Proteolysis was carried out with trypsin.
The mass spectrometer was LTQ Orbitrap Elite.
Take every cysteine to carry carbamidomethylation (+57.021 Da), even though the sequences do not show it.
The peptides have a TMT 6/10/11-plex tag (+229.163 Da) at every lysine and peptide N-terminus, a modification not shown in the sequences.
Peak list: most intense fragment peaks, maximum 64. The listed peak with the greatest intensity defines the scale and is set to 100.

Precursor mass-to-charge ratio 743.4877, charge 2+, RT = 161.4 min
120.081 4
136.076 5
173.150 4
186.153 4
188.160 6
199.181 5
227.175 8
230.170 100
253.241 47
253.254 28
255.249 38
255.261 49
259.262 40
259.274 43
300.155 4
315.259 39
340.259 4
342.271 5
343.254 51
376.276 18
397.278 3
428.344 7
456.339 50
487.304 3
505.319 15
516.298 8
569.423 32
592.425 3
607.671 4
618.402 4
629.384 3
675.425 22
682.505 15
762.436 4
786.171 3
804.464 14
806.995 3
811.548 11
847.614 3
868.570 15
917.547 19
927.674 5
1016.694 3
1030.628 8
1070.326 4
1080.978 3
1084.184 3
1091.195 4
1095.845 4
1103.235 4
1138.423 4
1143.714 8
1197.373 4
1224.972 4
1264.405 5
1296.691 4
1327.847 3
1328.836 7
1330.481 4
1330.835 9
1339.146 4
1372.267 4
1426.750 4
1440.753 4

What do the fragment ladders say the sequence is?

Precursor m/z = 743.4877, charge = 2+, neutral mass = 1484.961 Da.

y ions read from the C-terminal end; the starting point is water plus a proton (19.018):
y1 376.276: +357.258 = K(+229.16)
y2 505.319: +129.043 = E
y3 618.402: +113.083 = L/I
y4 675.425: +57.023 = G
y5 804.464: +129.039 = E
y6 917.547: +113.083 = L/I
y7 1030.628: +113.081 = L/I
y8 1143.714: +113.086 = L/I
Delta (MH+ - last y): 342.25 = L/I with the terminal +229.16

In the b series, reading runs from the N-terminus and begins at a proton (1.007):
b1 343.254: +342.247 = L/I with the terminal +229.16
b2 456.339: +113.085 = L/I
b3 569.423: +113.084 = L/I
b4 682.505: +113.082 = L/I
b5 811.548: +129.043 = E
b6 868.570: +57.022 = G
Difference between MH+ less water and the last b ion: 599.39 = an unresolved gap

The peptide in the match is ILLLEGIEK, at 1484.958 Da by calculation. These steps cannot tell L from I.

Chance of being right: 0.99
Fragment assignments: 230.170 intact tag, 343.254 b1, 456.339 b2, 315.259 a1, 569.423 b3, 675.425 y4, 917.547 y6, 376.276 y1, 868.570 b6, 682.505 b4, 505.319 y2, 804.464 y5, 811.548 b5, 1030.628 y7, 1143.714 y8, 428.344 a2, 618.402 y3, 300.155 LEG internal, 340.259 LLL internal, 487.304 y2-H2O